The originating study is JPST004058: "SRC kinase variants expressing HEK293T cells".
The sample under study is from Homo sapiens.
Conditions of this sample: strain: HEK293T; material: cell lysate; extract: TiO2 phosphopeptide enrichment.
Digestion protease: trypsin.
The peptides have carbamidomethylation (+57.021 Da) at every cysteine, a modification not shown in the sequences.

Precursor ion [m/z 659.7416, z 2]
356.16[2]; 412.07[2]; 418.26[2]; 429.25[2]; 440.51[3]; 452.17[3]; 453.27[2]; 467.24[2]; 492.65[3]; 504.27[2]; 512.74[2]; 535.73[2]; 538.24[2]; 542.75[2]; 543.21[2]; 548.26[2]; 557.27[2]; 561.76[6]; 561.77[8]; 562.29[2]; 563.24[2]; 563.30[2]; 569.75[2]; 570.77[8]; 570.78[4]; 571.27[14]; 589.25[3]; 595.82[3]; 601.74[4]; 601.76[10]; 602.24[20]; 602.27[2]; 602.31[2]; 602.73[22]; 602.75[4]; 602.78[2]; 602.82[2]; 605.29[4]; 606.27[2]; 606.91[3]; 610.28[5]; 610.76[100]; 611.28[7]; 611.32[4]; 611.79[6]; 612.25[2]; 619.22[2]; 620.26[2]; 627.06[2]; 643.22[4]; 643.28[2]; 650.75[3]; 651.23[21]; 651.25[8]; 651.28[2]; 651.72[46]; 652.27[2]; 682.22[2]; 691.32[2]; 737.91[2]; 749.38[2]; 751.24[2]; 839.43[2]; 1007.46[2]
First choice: S[Phospho]RS[Phospho]HSPMSNR, long shot, 25%; alternatively S[Phospho]RSHS[Phospho]PMSNR, long shot, 15%; alternatively SRSHS[Phospho]PMS[Phospho]NR, long shot, 10%; alternatively SRS[Phospho]HS[Phospho]PMSNR, long shot, 5%
The fragments leave the site open.
Marked peaks, taking the likeliest candidate: {"610.76": "p-H3PO4++", "651.23": "p-NH3++", "650.75": "p-H2O++", "691.32": "y6+"}